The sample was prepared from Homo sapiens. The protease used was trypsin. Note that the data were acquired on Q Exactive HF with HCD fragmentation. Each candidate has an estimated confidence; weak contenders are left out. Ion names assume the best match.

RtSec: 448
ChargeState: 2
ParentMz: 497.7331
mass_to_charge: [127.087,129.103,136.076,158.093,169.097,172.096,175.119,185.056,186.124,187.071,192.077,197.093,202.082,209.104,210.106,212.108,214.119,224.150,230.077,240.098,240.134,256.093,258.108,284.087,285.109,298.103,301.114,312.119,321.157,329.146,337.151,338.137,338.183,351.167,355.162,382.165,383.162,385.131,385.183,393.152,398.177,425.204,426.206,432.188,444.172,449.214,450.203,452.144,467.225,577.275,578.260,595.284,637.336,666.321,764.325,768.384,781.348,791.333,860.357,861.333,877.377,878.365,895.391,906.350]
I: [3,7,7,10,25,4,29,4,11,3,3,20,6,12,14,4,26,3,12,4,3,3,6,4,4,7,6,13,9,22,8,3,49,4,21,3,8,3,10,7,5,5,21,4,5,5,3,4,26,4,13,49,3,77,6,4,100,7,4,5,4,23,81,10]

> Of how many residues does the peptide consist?
It has 8 residues.

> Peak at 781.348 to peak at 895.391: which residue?
Gap of 114.043 observed, consistent with residue mass 114.043 for asparagine (N).

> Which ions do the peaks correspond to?
175.119 -> y1, 338.183 -> y2, 467.225 -> y3, 595.284 -> y4, 666.321 -> y5, 781.348 -> y6, 895.391 -> y7, 214.119 -> b2, 329.146 -> b3, 158.093 -> y1-NH3, 321.157 -> y2-NH3, 449.214 -> y3-H2O, 450.203 -> y3-NH3, 577.275 -> y4-H2O, 578.260 -> y4-NH3, 764.325 -> y6-NH3, 877.377 -> y7-H2O, 878.365 -> y7-NH3, 197.093 -> b2-NH3, 312.119 -> b3-NH3, 186.124 -> a2, 187.071 -> int DA, 202.082 -> int ND-CO, 230.077 -> int ND, 240.098 -> int QE-H2O, 258.108 -> int QE, 301.114 -> int NDA, 444.172 -> int DAQE, 136.076 -> immonium Y

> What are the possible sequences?
VNDAQEYR
ID confidence: 99%

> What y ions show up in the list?
y1, y2, y3, y4, y5, y6 and y7.

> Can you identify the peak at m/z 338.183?
m/z 338.183 = y2; the last 2 residues (YR), charge 1+.

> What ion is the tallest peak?
m/z 781.348 is y6: the last 6 residues (DAQEYR), charge 1+.

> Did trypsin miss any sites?
Zero.